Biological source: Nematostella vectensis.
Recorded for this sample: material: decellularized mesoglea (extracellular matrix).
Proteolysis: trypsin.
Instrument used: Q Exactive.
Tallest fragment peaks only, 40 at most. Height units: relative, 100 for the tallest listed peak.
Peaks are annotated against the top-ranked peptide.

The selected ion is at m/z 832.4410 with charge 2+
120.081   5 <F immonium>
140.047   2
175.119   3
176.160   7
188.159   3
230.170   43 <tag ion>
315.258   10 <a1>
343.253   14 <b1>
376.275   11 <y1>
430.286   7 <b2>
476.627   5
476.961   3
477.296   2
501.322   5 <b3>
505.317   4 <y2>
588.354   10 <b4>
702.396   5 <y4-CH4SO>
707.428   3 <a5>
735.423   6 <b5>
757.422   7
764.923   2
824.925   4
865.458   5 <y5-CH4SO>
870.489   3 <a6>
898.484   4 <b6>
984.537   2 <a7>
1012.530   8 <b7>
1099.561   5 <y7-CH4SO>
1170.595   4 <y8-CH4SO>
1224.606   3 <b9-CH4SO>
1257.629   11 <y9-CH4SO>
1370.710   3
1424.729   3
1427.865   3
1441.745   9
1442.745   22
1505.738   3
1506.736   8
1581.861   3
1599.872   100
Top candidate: (+229.16)-ISASFYNM(+15.99)EK(+229.16) [0.99]
Formula: C69[13C]8H120N14[15N]2O22S
Calculated mass: 1662.8693 Da
Explained intensity: 46%
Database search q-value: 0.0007
Order not shown by the fragments: none